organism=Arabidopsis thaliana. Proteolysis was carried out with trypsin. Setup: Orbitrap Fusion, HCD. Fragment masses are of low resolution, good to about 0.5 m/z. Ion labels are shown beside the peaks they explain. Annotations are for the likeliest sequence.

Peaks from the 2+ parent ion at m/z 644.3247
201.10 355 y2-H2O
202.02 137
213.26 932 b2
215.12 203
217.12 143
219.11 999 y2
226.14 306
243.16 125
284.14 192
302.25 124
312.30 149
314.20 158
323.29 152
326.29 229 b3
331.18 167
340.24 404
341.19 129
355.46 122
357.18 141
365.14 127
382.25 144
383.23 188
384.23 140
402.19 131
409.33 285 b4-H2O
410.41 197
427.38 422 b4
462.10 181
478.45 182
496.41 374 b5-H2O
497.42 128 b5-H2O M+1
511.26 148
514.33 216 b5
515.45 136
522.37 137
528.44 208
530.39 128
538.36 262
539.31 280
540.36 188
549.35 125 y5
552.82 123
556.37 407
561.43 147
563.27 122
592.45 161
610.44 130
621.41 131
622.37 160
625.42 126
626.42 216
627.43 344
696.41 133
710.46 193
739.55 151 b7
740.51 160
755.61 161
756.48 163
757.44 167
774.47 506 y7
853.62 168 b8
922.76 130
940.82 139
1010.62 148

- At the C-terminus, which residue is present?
  Glutamate, E.

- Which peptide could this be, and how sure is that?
  LVLTSPQNSEAE (0.99)